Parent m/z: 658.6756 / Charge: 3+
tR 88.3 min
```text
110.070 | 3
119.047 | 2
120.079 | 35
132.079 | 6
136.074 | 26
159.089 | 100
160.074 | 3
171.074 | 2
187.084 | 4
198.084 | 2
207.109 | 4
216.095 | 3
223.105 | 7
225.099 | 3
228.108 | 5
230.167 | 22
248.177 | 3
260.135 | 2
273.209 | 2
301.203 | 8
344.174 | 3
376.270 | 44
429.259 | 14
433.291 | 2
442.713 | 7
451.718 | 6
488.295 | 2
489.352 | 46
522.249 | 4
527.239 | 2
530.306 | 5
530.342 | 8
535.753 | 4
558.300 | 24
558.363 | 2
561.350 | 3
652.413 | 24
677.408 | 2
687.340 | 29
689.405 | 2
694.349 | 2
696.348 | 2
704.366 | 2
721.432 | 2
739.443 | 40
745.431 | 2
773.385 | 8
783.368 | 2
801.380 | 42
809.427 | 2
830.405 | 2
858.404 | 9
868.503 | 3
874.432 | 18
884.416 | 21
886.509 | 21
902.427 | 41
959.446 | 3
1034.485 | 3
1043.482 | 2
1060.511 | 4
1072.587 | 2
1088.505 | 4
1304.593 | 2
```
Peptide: (tmt)-AQEENTWFSYLK(tmt)
Conf.: high, 99%
Modified residues: a TMT 6/10/11-plex tag on the N-terminus and a TMT 6/10/11-plex tag on K12
Chemical formula: C86[13C]8H138N18[15N]2O26
Monoisotopic mass: 1973.0300 Da
Precursor mass error: -12.7 ppm
Bond coverage: 11 of 11
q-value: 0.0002
Taxon: Mus musculus
Precursor neutral mass: 1973.005 Da
Residues whose order the peaks leave open: none
Marked peaks: 120.079: immonium F, 136.074: immonium Y, 159.089: immonium W, 198.084: NT-H2O internal, 216.095: NT internal, 230.167: cleaved tag, 273.209: a1, 301.203: b1, 376.270: y1, 429.259: b2, 489.352: y2, 530.306: a3, 558.300: b3, 652.413: y3, 687.340: b4, 721.432: y4-H2O, 739.443: y4, 773.385: y10(2+), 783.368: b5-H2O, 801.380: b5, 868.503: y5-H2O, 874.432: a6, 884.416: b6-H2O, 886.509: y5, 902.427: b6, 1060.511: a7, 1072.587: y6, 1088.505: b7, 1304.593: b9-H2O

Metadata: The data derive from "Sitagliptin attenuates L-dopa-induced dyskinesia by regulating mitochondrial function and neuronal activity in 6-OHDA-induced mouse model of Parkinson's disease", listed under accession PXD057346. Organism: Mus musculus. The protease here was trypsin. The instrument was Orbitrap Exploris 240, and the fragmentation method was HCD.